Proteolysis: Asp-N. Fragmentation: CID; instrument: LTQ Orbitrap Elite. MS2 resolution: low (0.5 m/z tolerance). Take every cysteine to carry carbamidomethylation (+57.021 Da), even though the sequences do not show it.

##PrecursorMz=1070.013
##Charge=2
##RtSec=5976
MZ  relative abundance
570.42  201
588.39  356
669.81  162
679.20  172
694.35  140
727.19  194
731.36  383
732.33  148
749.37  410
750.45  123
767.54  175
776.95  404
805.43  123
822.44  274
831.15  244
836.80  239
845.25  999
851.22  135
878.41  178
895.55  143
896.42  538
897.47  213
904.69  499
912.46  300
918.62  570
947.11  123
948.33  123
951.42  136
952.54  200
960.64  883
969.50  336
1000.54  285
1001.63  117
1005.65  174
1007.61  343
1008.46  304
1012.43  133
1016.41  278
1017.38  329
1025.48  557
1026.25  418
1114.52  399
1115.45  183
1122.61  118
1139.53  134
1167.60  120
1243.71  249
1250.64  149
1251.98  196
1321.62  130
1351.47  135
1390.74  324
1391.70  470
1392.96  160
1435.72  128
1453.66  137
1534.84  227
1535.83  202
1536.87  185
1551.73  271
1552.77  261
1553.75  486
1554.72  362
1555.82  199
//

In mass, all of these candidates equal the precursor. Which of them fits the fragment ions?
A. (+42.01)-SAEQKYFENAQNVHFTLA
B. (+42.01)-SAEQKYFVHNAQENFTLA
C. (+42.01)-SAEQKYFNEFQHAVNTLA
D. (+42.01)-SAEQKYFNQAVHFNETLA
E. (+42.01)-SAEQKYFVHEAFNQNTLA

(A)

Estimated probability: 0.99
Peak assignments: b9^2 or y5-H2O (570.42) | y5 (588.39) | b11^2 (669.81) | b6-H2O (731.36) | b6 (749.37) | b6 13C (750.45) | b7-H2O (878.41) | b7 (896.42) | b7 13C (897.47) | y8-NH3 (912.46) | b15^2 (918.62) | y9 (1000.54) | y9 13C (1001.63) | y17^2 (1005.65) | b8 (1025.48) | y10 (1114.52) | y10 13C (1115.45) | b9 (1139.53) | y11 (1243.71) | b11-NH3 (1321.62) | y12 (1390.74) | b12-NH3 (1435.72) | b13 (1551.73) | b13 13C (1552.77) | y13 (1553.75) | y13 13C (1554.72)